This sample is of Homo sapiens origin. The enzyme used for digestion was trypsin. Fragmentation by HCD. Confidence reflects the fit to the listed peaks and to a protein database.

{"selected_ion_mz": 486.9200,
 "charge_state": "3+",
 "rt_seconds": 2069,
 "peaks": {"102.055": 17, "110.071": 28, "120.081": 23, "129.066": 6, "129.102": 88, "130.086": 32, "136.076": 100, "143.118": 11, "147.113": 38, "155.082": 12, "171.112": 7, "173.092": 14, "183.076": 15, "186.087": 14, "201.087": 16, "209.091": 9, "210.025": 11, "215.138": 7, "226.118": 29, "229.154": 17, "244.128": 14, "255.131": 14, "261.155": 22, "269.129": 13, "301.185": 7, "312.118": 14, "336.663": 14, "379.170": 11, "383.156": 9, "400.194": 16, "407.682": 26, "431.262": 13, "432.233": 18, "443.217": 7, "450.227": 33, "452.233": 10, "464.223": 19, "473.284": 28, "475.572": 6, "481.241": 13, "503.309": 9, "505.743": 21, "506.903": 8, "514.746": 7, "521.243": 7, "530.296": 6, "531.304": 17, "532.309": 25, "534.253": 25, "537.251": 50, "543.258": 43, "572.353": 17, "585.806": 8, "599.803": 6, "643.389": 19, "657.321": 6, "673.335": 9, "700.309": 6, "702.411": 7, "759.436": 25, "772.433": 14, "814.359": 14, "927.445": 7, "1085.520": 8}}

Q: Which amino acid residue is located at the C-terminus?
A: K, lysine.

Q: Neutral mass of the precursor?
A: It comes to 1457.738 Da, via (m/z − 1.00728) × 3.

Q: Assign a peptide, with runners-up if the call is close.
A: NERHYGGLTGLNK (confidence 99%)

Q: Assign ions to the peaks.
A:
- imm. Y, 136.076
- y1-18, 129.102
- b4, 537.251
- b10^2, 543.258
- y1, 147.113
- y1-17, 130.086
- imm. H, 110.071
- b7^2, 407.682
- y8, 759.436
- y5, 532.309
- b10-18^2, 534.253
- y2, 261.155
- b9-18^2, 505.743
- b8^2, 464.223
- imm. E, 102.055
- b3, 400.194
- y2-17, 244.128
- b7, 814.359
- parent-17^3, 481.241
- y4, 431.262
- b4^2, 269.129
- internal-GL-28, 143.118
- b6^2, 379.170
- b10, 1085.520
- internal-GL, 171.112
- y7, 702.411
- b8, 927.445
- b9^2, 514.746
- internal-LT, 215.138
- b5, 700.309
- b11^2, 599.803

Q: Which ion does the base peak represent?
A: m/z: 136.076 | Ion: imm. Y | Description: the immonium ion of tyrosine

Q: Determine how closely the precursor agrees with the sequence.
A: Using the theoretical m/z of 486.9198, one obtains an error of +0.4 ppm.

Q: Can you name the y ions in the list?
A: y1, y2, y4, y5, y7 and y8.